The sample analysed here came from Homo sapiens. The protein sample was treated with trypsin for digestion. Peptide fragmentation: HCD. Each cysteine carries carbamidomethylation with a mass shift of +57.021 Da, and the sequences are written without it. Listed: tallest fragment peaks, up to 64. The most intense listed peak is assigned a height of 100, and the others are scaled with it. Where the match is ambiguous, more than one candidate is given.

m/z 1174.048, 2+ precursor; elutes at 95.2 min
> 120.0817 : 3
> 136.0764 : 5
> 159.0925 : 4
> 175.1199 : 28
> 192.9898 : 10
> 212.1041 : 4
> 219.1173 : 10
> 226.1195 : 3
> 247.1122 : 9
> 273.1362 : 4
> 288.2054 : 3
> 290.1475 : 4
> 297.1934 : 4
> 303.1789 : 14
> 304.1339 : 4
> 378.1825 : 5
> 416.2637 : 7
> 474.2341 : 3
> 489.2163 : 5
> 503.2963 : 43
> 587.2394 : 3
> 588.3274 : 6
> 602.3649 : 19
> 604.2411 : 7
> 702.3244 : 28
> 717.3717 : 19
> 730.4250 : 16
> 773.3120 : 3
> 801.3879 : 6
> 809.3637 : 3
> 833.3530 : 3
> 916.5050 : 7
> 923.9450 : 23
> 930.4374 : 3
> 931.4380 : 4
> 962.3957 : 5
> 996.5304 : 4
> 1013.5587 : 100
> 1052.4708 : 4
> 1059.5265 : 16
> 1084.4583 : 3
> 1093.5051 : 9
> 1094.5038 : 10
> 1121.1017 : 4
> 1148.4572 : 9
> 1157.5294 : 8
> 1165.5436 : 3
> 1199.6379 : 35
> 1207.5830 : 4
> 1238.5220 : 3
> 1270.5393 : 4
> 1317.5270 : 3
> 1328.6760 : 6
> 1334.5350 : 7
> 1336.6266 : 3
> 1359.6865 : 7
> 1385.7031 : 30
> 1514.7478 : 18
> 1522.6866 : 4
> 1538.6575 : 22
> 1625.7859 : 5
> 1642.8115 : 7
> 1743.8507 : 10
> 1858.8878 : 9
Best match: M[Oxidation]VGGQDTQEGEWPWQVSIQR 0.99
Mods: oxidation on M1
Theoretical neutral mass: 2346.0699 Da
Share of listed intensity explained: 64%
Bond coverage: 17 of 19
Species: Homo sapiens
Neutral mass: 2346.081 Da
Stretches of unproven order: M1-V2, G4-Q5
Labelled peaks: 175.1199 y1, 303.1789 y2, 416.2637 y3, 503.2963 y4, 602.3649 y5, 730.4250 y6, 916.5050 y7, 1013.5587 y8, 1199.6379 y9, 1328.6760 y10, 1385.7031 y11, 1514.7478 y12, 1642.8115 y13, 1743.8507 y14, 1858.8878 y15, 247.1122 b2, 304.1339 b3, 489.2163 b5, 604.2411 b6, 833.3530 b8, 962.3957 b9, 1148.4572 b11, 1334.5350 b12, 996.5304 y8-NH3, 1625.7859 y13-NH3, 1084.4583 b11-CH4SO, 1270.5393 b12-CH4SO, 219.1173 a2, 1165.5436 precursor-NH3^2, 159.0925 imm. W